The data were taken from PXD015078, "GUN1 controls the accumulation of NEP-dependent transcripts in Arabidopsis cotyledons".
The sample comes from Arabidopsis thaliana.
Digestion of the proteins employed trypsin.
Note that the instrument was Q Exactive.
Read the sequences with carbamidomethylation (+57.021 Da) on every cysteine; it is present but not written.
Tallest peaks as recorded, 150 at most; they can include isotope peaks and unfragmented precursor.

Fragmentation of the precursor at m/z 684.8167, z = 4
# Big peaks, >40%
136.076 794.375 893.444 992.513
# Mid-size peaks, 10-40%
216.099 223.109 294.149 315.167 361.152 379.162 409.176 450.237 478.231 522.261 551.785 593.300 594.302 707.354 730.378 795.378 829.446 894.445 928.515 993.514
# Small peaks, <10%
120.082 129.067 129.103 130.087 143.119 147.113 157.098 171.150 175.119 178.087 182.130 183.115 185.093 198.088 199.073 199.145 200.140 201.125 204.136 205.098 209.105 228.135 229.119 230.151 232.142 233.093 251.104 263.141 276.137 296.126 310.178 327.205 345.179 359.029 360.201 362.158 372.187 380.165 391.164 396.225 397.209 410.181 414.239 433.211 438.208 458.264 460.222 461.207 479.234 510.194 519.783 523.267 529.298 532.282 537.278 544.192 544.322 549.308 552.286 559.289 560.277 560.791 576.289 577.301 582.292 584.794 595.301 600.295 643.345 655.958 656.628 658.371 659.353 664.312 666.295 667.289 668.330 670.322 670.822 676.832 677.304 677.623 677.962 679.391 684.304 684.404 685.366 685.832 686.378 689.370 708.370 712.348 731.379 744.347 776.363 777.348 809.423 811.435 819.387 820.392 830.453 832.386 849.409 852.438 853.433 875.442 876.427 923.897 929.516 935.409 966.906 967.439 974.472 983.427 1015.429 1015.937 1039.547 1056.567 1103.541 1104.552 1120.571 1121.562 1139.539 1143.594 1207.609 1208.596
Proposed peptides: {"AHGTAVGLPSEDDM[Oxidation]GNSEVGHN[Deamidated]ALGAGR": "75%", "AHGTAVGLPSEDDM[Oxidation]GN[Deamidated]SEVGHNALGAGR": "5%"}
The site of the modification is ambiguous.
Observed mass: 2735.238 Da
Fragment ions for the first candidate:
175.12 y1
232.14 y2
360.20 y4
544.32 y6
659.35 y7
853.43 y9
584.79 y12^2
670.32 y14^2
966.91 y19^2
1015.43 y20^2
209.11 b2
438.21 b5
537.28 b6
594.30 b7
983.43 y20-CH4SO^2
576.29 b7-H2O
689.37 b8-H2O
595.30 b7 iso1
670.82 y14^2 iso1
1015.94 y20^2 iso1